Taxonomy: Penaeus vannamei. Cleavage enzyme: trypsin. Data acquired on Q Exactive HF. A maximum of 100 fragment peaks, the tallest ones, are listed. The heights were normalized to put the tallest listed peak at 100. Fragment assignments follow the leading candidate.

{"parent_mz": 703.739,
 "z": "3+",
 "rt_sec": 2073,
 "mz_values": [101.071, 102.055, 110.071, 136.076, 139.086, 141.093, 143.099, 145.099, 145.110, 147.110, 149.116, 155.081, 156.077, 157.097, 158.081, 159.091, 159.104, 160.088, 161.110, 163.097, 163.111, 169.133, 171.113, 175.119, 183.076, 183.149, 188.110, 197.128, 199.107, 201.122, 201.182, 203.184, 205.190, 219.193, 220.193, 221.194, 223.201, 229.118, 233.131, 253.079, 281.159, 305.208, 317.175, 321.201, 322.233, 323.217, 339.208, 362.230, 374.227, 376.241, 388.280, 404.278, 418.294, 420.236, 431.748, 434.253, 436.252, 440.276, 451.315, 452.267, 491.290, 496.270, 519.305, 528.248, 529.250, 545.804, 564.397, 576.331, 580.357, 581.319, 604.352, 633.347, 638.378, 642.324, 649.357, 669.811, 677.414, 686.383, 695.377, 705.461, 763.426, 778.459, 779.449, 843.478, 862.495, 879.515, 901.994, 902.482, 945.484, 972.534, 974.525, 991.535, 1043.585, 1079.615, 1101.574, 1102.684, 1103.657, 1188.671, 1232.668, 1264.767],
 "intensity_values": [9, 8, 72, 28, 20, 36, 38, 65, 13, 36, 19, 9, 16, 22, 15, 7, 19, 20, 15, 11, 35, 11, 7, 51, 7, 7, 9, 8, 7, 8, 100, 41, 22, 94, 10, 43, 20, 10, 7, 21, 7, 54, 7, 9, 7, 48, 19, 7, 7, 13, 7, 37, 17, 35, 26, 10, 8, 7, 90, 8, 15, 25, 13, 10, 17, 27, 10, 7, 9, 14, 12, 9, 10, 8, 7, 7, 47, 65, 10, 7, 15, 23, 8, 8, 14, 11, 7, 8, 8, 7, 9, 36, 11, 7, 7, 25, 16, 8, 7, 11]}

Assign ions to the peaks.
m/z 451.315: y1 +K[iTRAQ8plex]
m/z 580.357: y2 +E
m/z 677.414: y3 +P
m/z 339.208: y3 2+
m/z 778.459: y4 +T
m/z 404.278: b1 +[iTRAQ8plex]-V
m/z 763.426: b5
m/z 862.495: b6 +V
m/z 991.535: b7 +E
m/z 1232.668: b10 +VAA
m/z 974.525: b7-NH3
m/z 102.055: imm E

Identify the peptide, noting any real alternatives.
[iTRAQ8plex]-VSGTNVEVAAVTPEK[iTRAQ8plex], confident

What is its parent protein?
Proteasome subunit alpha type (C7M84_009489, A0A3R7PNG1), residues 210 to 224.

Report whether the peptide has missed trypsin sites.
Count: 0.

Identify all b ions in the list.
b1, b5, b6, b7 and b10.